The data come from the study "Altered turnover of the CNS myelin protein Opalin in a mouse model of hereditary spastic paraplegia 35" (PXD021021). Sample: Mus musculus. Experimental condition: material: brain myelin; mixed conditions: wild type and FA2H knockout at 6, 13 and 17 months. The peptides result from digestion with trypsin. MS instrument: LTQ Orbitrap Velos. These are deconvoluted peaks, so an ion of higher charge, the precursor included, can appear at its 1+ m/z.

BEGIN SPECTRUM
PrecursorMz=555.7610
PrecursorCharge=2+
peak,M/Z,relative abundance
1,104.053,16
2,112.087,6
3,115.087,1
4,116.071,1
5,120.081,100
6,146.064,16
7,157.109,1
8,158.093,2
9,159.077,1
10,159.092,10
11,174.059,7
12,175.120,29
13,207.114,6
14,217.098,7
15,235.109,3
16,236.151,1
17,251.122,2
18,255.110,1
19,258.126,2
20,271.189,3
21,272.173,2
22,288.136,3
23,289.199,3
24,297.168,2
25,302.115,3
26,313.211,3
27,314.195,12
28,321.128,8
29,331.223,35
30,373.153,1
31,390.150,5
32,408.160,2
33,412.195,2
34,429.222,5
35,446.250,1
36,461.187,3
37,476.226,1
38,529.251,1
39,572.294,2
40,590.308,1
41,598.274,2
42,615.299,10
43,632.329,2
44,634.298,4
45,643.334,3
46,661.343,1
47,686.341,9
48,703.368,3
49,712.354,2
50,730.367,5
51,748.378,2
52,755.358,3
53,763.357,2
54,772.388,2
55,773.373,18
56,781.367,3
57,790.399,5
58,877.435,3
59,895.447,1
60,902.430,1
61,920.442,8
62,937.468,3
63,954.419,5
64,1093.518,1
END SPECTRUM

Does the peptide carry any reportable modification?
Yes. To report: acetylation on the N-terminus.

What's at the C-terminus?
Residue: arginine (R).

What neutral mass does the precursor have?
The calculation (m/z − 1.00728) × 2 returns 1109.507 Da.

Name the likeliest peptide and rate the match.
(ac)-MFSAWDRR
Confidence: high, 99%

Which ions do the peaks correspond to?
imm M: 104.05
imm R-NH3: 112.09
imm F: 120.08
a1: 146.06
y1-H2O: 157.11
y1-NH3: 158.09
int. SA: 159.08
imm W: 159.09
b1: 174.06
y1: 175.12
int. FS-CO: 207.11
int. FS-H2O: 217.10
int. FS: 235.11
int. AW: 258.13
int. WD: 302.12
y2-H2O: 313.21
y2-NH3: 314.20
b2: 321.13
y2: 331.22
int. AWD: 373.15
b3-H2O: 390.15
b3: 408.16
y3-NH3: 429.22
y3: 446.25
b4-H2O: 461.19
int. AWDR: 529.25
y4-NH3: 615.30
y4: 632.33
y5-NH3: 686.34
y5: 703.37
y6-H2O: 772.39
y6-NH3: 773.37
y6: 790.40
y7-NH3: 920.44
y7: 937.47